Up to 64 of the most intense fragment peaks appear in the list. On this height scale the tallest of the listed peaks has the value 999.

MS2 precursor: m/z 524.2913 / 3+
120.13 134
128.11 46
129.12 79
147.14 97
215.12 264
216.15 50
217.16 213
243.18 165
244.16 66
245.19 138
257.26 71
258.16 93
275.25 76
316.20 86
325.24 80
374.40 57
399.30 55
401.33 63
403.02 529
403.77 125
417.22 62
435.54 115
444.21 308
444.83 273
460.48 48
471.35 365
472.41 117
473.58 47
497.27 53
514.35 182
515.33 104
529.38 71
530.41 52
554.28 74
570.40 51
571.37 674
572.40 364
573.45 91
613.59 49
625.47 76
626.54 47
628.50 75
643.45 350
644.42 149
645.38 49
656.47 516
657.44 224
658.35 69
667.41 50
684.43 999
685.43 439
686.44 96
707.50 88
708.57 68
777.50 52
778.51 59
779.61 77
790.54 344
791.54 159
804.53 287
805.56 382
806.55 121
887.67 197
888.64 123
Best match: RLEN[Deamidated]GLPFATPVQK
Match confidence: high
Could also be: nothing close
Modified residues: deamidation on N4; Formula: C71H115N19O21; Calculated mass: 1569.8515 Da; Taxon: Toxoplasma gondii; Residues the ladder does not order: R1-E3
Fragment annotation: 120.13 (F immonium), 147.14 (y1), 257.26 (y2-H2O), 275.25 (y2), 374.40 (y3), 399.30 (b3), 435.54 (y8-H2O^2+), 444.21 (y8^2+), 471.35 (y4), 472.41 (y4 13C), 497.27 (b4-NH3), 514.35 (b4), 529.38 (y10^2+), 571.37 (b5), 572.40 (y5), 573.45 (y5 13C), 625.47 (y6-H2O), 643.45 (y6), 644.42 (y6 13C), 656.47 (a6), 667.41 (b6-NH3), 684.43 (b6), 685.43 (b6 13C), 790.54 (y7), 791.54 (y7 13C), 887.67 (y8), 888.64 (y8 13C)

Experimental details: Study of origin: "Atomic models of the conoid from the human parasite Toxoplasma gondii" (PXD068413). The origin of the sample is Toxoplasma gondii. Protease for the digest: trypsin. The spectra were recorded on Orbitrap Eclipse. Fragment masses are of low resolution, good to about 0.5 m/z.